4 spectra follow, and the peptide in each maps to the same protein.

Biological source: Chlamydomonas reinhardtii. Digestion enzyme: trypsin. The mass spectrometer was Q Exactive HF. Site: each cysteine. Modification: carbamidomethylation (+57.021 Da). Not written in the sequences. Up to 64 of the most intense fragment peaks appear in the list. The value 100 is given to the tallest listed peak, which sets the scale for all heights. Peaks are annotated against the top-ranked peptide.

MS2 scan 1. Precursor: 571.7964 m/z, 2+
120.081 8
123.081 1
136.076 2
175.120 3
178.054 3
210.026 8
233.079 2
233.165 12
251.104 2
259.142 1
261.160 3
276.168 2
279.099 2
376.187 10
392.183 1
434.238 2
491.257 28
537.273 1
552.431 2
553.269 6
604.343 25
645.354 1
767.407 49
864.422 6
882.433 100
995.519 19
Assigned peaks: 175.120: y1 +R, 276.168: y2 +T, 434.238: y4 +SA, 491.257: y5 +G, 604.343: y6 +L, 767.407: y7 +Y, 882.433: y8 +D, 995.519: y9 +L, 261.160: b2 +FL, 376.187: b3 +D, 259.142: y2-NH3, 864.422: y8-H2O, 233.165: a2, 251.104: int. DY-CO, 279.099: int. DY, 392.183: int. LDY, 120.081: immonium F, 136.076: immonium Y
Leading candidate: FLDYLGSATR (99%)

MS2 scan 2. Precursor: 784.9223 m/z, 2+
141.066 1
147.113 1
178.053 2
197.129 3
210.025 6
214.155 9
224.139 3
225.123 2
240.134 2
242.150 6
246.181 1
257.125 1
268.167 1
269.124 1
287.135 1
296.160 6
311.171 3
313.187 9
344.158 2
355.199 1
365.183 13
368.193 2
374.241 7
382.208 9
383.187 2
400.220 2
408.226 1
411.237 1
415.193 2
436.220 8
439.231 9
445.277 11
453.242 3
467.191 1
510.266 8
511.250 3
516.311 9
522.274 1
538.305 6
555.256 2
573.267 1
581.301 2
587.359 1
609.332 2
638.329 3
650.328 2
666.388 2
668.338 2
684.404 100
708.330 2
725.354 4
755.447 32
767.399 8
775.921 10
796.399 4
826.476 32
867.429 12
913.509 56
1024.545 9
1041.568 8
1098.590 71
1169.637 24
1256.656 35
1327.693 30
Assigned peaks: 147.113: y1 +K, 246.181: y2 +V, 374.241: y4 +GA, 445.277: y5 +A, 516.311: y6 +A, 587.359: y7 +A, 684.404: y8 +P, 755.447: y9 +A, 826.476: y10 +A, 913.509: y11 +S, 1041.568: y12 +Q, 1098.590: y13 +G, 1169.637: y14 +A, 1256.656: y15 +S, 1327.693: y16 +A, 242.150: b2 +QL, 313.187: b3 +A, 400.220: b4 +S, 1024.545: y12-NH3, 224.139: b2-H2O, 225.123: b2-NH3, 296.160: b3-NH3, 382.208: b4-H2O, 383.187: b4-NH3, 453.242: b5-H2O, 510.266: b6-H2O, 511.250: b6-NH3, 638.329: b7-H2O, 725.354: b8-H2O, 796.399: b9-H2O, 867.429: b10-H2O, 214.155: a2, 775.921: precursor-H2O^2, 240.134: int. AAP, 257.125: int. AGQ, 269.124: int. QSA-H2O, 287.135: int. QSA, 311.171: int. AAPA, 344.158: int. SAGQ, 368.193: int. PAAAG, 439.231: int. PAAAGA
Leading candidate: QLASAGQSAAPAAAGAVK (99%)

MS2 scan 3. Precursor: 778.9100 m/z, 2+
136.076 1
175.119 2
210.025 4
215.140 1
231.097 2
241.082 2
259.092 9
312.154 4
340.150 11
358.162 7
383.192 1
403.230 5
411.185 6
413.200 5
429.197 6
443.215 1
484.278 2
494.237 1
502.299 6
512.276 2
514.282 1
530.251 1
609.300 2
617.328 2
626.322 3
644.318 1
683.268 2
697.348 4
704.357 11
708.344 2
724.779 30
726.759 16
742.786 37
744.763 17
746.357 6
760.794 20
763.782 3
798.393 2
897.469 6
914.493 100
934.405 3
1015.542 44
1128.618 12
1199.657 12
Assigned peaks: 403.230: y4, 502.299: y5 +V, 617.328: y6 +D, 704.357: y7 +S, 914.493: y9 +PL, 1015.542: y10 +T, 1128.618: y11 +L, 1199.657: y12 +A, 259.092: b2 +EE, 358.162: b3 +V, 429.197: b4 +A, 897.469: y9-NH3, 241.082: b2-H2O, 340.150: b3-H2O, 411.185: b4-H2O, 231.097: a2, 215.140: int. LT, 413.200: int. PLSD
Leading candidate: EEVALTPLSDVNAAK (99%)

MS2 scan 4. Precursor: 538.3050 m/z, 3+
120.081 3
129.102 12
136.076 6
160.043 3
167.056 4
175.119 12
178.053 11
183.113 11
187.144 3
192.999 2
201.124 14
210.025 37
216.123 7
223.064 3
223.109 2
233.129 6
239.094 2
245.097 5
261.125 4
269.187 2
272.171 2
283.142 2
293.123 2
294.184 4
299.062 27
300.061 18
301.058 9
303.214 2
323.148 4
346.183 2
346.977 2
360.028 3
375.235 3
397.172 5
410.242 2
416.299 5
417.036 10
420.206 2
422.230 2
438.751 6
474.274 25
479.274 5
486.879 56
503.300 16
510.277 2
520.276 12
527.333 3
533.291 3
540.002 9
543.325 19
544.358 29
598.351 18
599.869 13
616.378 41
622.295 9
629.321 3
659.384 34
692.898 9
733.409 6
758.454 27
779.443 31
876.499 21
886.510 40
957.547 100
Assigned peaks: 175.119: y1 +R, 303.214: y2 +K, 416.299: y3 +L, 544.358: y4 +Q, 659.384: y5 +D, 758.454: y6 +V, 886.510: y7 +Q, 957.547: y8 +A, 479.274: y8^2, 543.325: y9^2 +K, 599.869: y10^2 +L, 692.898: y12^2 +AD, 527.333: y4-NH3, 397.172: b4-H2O, 201.124: a2
Leading candidate: EVADLKAQVDQLKR (99%)

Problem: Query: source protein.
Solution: Mitochondrial cardiolipin hydrolase (CHLREDRAFT_190403, A8IW99).

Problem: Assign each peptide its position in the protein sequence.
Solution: EEVALTPLSDVNAAK (8-22), EVADLKAQVDQLKR (23-36), QLASAGQSAAPAAAGAVK (37-54), FLDYLGSATR (96-105).

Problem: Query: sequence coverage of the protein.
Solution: Residue count: 57 covered of 223 total (26%).